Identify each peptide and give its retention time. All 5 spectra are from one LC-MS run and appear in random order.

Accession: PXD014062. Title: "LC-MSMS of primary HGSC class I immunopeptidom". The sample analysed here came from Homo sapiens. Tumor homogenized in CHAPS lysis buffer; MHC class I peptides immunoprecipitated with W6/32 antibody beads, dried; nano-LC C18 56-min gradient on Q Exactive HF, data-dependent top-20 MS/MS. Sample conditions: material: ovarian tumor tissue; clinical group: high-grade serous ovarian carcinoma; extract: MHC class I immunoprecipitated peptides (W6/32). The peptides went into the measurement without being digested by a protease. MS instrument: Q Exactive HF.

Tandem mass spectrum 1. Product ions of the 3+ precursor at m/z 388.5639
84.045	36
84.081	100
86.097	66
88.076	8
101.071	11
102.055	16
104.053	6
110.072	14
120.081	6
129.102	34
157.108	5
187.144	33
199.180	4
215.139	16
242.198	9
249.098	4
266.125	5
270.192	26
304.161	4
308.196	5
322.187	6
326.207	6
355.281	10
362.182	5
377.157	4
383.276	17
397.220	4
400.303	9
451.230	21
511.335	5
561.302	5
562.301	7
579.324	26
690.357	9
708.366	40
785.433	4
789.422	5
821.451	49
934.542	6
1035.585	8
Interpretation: KTLIEKERF
Estimated confidence: 99%
Ions assigned:
322.187	y2
451.230	y3
579.324	y4
708.366	y5
821.451	y6
934.542	y7
1035.585	y8
562.301	y4-NH3
690.357	y5-H2O
326.207	b3-NH3
84.045	imm. E-H2O
84.081	imm. K-NH3
86.097	imm. L/I
102.055	imm. E
120.081	imm. F
RT (min): 28.2

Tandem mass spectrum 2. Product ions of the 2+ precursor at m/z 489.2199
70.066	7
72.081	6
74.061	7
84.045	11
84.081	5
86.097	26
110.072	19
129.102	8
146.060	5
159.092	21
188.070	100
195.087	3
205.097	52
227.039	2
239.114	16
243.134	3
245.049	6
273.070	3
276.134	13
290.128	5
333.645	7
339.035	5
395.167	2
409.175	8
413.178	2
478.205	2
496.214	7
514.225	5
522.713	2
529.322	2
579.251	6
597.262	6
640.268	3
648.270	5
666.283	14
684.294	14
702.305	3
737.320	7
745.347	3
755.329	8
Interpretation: HTSSTTSAW
Estimated confidence: 99%
Ions assigned:
205.097	y1
276.134	y2
239.114	b2
413.178	b4
514.225	b5
702.305	b7
395.167	b4-H2O
496.214	b5-H2O
597.262	b6-H2O
684.294	b7-H2O
755.329	b8-H2O
74.061	imm. T
110.072	imm. H
159.092	imm. W
RT (min): 25.5

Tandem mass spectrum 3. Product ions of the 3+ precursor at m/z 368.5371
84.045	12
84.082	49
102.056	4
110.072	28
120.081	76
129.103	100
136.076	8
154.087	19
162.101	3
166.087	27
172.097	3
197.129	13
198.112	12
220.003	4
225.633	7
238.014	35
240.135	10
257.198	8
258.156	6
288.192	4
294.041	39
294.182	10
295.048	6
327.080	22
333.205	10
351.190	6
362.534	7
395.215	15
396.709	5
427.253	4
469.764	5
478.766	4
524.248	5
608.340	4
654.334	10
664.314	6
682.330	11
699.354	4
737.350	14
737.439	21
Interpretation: RTHTGEKKF
Estimated confidence: 99%
Ions assigned:
166.087	y1
294.182	y2
608.340	y5
258.156	b2
395.215	b3
198.112	b3^2+
682.330	b6
469.764	b8^2+
664.314	b6-H2O
396.709	b7-H2O^2+
654.334	a6
362.534	prec-H2O^3+
84.045	imm. E-H2O
84.082	imm. K-NH3
102.056	imm. E
110.072	imm. H
120.081	imm. F
RT (min): 9.0

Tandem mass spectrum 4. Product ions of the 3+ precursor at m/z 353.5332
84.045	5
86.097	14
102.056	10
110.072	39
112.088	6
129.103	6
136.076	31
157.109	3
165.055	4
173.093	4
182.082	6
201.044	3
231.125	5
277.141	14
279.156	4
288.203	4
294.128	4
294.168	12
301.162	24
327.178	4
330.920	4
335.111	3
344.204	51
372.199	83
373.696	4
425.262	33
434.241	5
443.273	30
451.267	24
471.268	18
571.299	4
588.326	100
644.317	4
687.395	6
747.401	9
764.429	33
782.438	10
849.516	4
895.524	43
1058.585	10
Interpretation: RSGAVHRLY
Estimated confidence: 99%
Ions assigned:
182.082	y1
451.267	y3
588.326	y4
687.395	y5
344.204	y5^2+
301.162	b3
372.199	b4
471.268	b5
764.429	b7
434.241	y3-NH3
571.299	y4-NH3
747.401	b7-NH3
443.273	a5
1058.585	prec
294.168	int. HR
86.097	imm. L/I
110.072	imm. H
112.088	imm. R-NH3
136.076	imm. Y
RT (min): 19.0

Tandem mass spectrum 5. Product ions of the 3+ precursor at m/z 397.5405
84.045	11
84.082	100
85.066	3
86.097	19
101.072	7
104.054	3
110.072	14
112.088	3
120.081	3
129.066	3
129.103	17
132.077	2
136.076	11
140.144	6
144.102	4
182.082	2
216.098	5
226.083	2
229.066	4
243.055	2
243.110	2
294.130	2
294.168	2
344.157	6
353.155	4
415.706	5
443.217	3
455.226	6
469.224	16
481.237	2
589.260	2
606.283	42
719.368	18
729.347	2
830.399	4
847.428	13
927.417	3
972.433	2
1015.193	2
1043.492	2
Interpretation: KTNQLHRMY
Estimated confidence: 99%
Ions assigned:
182.082	y1
469.224	y3
606.283	y4
719.368	y5
847.428	y6
481.237	y7^2+
589.260	y4-NH3
830.399	y6-NH3
415.706	y6-NH3^2+
455.226	b4-NH3
216.098	int. TN
243.110	int. NQ
294.168	int. HR
344.157	int. TNQ
84.045	imm. Q-NH3
84.082	imm. K-NH3
86.097	imm. L/I
101.072	imm. Q
104.054	imm. M
110.072	imm. H
112.088	imm. R-NH3
136.076	imm. Y
RT (min): 19.6